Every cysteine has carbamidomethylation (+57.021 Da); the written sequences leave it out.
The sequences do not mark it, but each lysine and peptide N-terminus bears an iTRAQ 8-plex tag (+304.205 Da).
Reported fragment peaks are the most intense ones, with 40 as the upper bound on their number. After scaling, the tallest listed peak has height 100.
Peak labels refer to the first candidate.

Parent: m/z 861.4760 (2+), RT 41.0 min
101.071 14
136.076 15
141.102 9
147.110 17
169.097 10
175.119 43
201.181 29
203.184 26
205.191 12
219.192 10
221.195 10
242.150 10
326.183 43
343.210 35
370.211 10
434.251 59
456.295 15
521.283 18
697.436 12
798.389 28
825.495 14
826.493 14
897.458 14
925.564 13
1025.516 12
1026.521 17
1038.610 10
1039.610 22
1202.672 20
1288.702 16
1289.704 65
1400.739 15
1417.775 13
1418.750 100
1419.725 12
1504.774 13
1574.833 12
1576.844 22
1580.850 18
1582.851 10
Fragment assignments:
434.251 → b1
175.119 → y1
326.183 → y3-NH3
343.210 → y3
798.389 → b4
521.283 → b2
1288.702 → y11
456.295 → y4
136.076 → imm(Y)
101.071 → imm(Q)
826.493 → y7 isotope
897.458 → b5
825.495 → y7
1025.516 → b6
697.436 → y6
370.211 → internal-QLQ
1038.610 → y9
Rank 1: ESYNVQLQLPAR
ID confidence: 0.99
PTMs: only the fixed ones; Chemical formula: C69[13C]7H124N21[15N]O23; Monoisotopic mass: 1720.9415 Da; Error: -2.3 ppm; Order taken from the database: L7-Q8, P10-A11

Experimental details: The sample is from Capra hircus. enzyme=trypsin. The mass spectrometer used for acquisition was Q Exactive HF.